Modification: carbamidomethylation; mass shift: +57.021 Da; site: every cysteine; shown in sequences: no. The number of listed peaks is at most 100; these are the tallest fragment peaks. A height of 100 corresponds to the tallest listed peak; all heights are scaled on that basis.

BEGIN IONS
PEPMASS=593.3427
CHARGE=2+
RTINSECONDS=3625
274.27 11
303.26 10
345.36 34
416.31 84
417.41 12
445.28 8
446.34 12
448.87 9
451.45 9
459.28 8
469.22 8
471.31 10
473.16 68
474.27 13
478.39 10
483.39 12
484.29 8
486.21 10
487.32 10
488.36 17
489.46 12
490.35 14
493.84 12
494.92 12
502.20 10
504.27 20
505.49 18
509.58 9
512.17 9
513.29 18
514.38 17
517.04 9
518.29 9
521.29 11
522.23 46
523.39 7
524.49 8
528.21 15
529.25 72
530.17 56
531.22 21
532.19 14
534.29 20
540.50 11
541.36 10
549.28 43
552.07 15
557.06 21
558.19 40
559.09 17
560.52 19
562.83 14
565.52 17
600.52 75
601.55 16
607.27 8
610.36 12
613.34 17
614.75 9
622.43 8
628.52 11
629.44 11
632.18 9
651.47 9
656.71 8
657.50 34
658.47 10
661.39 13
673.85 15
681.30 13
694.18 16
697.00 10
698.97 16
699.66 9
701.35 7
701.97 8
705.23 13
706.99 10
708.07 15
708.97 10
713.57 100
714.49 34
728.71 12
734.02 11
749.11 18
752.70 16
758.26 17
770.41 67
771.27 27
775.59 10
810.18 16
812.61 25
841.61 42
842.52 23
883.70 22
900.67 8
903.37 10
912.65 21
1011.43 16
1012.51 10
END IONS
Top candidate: AACAVLALAAVR
Conf.: confident
Modifications: only the fixed ones
Chemical formula: C51H92N16O14S
Monoisotopic mass: 1184.6700 Da
Error: +0.7 ppm
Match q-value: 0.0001
Organism: Gallus gallus
Measured neutral mass: 1184.671 Da
Order not fixed by the main ion series: A2-C3, V11-R12
Fragment matches: 274.27 is y2, 345.36 is y3, 416.31 is y4, 529.25 is y5, 600.52 is y6, 713.57 is y7, 812.61 is y8, 883.70 is y9, 558.19 is y11(2+), 303.26 is b3, 657.50 is b7, 770.41 is b8, 841.61 is b9, 912.65 is b10, 445.28 is a5, 417.41 is y4 13C, 601.55 is y6 13C, 658.47 is b7 13C, 714.49 is y7 13C, 771.27 is b8 13C, 842.52 is b9 13C

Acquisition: The sample comes from Gallus gallus. Sample conditions: material: spermatozoa. Proteins were cut into peptides with trypsin. Instrument: LTQ Orbitrap Velos. Expect fragment mass errors of up to 0.5 m/z.